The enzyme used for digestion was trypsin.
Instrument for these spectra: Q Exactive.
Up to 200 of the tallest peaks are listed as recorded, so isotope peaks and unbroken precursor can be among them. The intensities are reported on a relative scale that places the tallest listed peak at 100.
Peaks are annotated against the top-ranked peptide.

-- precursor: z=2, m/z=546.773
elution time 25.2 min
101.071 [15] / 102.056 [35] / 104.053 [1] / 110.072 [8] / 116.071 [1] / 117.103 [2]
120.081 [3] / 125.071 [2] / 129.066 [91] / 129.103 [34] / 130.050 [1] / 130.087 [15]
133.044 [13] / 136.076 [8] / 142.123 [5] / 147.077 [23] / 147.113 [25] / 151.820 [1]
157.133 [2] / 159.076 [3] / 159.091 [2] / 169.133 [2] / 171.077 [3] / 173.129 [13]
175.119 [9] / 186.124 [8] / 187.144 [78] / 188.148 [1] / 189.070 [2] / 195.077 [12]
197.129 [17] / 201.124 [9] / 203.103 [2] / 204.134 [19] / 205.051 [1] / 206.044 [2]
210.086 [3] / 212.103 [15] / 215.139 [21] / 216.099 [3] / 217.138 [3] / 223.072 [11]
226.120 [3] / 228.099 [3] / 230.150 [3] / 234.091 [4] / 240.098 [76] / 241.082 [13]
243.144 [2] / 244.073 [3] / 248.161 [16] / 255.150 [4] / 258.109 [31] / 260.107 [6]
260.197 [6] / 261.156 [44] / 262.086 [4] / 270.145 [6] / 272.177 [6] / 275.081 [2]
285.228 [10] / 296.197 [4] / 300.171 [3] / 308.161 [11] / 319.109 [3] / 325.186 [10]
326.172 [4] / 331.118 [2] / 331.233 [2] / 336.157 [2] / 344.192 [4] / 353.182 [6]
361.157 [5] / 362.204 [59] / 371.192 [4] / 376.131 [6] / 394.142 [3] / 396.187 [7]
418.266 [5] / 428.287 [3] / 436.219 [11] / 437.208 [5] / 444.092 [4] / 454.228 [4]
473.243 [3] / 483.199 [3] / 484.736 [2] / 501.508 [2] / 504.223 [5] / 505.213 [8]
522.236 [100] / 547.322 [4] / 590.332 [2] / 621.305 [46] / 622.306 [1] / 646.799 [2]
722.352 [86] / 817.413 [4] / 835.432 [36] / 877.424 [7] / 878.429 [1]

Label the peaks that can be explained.
147.113  y1 +K
204.134  y2 +G
261.156  y3 +G
362.204  y4 +T
522.236  y5 +C[Carbamidomethyl]
621.305  y6 +V
722.352  y7 +T
835.432  y8 +I
258.109  b2 +EQ
371.192  b3 +I
129.103  y1-18
130.087  y1-17
186.124  y2-18
243.144  y3-18
344.192  y4-18
504.223  y5-18
505.213  y5-17
473.243  y9-18^2
240.098  b2-18
241.082  b2-17
353.182  b3-18
454.228  b4-18
102.056  a1
159.076  int. TG
173.129  int. TV-28
187.144  int. IT-28
197.129  int. IT-18
201.124  int. TV
215.139  int. IT
216.099  int. TGG
234.091  int. C[Carbamidomethyl]T-28
244.073  int. C[Carbamidomethyl]T-18
260.107  int. VC[Carbamidomethyl]
262.086  int. C[Carbamidomethyl]T
319.109  int. C[Carbamidomethyl]TG
361.157  int. TVC[Carbamidomethyl]
376.131  int. C[Carbamidomethyl]TGG
101.071  imm Q
133.044  imm C(cam)
188.148  int. IT-28+i
622.306  y6+i

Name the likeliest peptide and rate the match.
EQITVC[Carbamidomethyl]TGGK
Chance of being right: 99%